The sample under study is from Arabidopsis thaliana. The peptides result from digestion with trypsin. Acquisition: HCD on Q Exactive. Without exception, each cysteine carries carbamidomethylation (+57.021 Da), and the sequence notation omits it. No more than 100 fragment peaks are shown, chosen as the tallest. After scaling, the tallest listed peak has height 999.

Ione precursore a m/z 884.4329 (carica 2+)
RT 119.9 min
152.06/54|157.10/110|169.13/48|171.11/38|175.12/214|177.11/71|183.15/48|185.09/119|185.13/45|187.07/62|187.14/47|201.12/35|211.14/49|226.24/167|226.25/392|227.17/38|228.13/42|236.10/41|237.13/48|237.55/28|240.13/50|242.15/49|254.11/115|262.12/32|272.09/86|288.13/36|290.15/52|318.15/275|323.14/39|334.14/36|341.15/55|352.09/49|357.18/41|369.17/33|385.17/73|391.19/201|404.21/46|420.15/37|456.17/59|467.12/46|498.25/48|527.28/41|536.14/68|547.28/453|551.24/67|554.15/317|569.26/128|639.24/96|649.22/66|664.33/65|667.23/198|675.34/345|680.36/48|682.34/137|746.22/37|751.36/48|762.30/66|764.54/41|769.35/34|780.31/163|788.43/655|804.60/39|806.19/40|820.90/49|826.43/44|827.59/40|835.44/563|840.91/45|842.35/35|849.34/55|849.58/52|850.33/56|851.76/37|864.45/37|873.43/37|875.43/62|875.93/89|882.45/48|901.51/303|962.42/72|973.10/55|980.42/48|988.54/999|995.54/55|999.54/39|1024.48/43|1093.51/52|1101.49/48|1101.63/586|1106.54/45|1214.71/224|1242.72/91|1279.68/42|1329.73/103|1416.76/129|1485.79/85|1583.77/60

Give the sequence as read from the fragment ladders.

Precursor record: m/z 884.4329 | charge 2+ | neutral mass 1766.851 Da.

y series from the C-terminal end, starting value H2O + H+ (19.018):
y1 175.12: +156.10 = R
y2 290.15: +115.03 = D
y3 391.19: +101.04 = T
y? 547.28: +156.09 = a gap that could be R, or G + V
y? 675.34: +128.06 = Q
y? 788.43: +113.09 = L/I
y? 901.51: +113.08 = L/I
y? 988.54: +87.03 = S
y? 1101.63: +113.09 = L/I
y? 1214.71: +113.08 = L/I
y? 1329.73: +115.02 = D
y? 1416.76: +87.03 = S
y? 1583.77: +167.01 = S(+79.97)
Spacing between the final y ion and MH+: 184.09 = a gap that could be P + S

Take a proton (1.007) as the start and read the b series from the N-terminus:
b2 185.09: +184.08 = a gap that could be P + S
b3 352.09: +167.00 = S(+79.97)
b5 554.15: +202.06 = a gap that could be A + M, or D + S
b6 667.23: +113.08 = L/I
b7 780.31: +113.08 = L/I
b? 1093.51: +313.20 = a stretch of undetermined residues

Combined: [184.08 Da]S(ph)SDLLSLLQ[156.09 Da]TDR. These steps give only the mass of each gap. Each L may be isoleucine.

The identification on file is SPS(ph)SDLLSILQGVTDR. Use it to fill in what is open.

184.08 = SP (calculated 184.085)
156.09 = GV (calculated 156.090)
Peptide mass: 1766.845 Da (calculated).

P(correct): 95%
Peak labels:
157.10,a2
175.12,y1
185.09,b2
201.12,internal LS
227.17,internal LL
242.15,internal LQ
254.11,b3-H3PO4
290.15,y2
341.15,b4-H3PO4
352.09,b3
391.19,y3
456.17,b5-H3PO4
467.12,internal PS(ph)SD
536.14,b5-H2O
547.28,y5
554.15,b5
569.26,b6-H3PO4
639.24,a6
649.22,b6-H2O
667.23,b6
675.34,y6
682.34,b7-H3PO4
762.30,b7-H2O
780.31,b7
788.43,y7
835.44,p-H3PO4++
840.91,y15++
849.34,b8-H2O
875.43,p-H2O++
875.93,p-NH3++
882.45,b9-H3PO4
901.51,y8
962.42,b9-H2O
988.54,y9
995.54,b10-H3PO4
1093.51,b10
1101.63,y10
1214.71,y11
1279.68,b13-H3PO4
1329.73,y12
1416.76,y13
1485.79,y14-H3PO4
1583.77,y14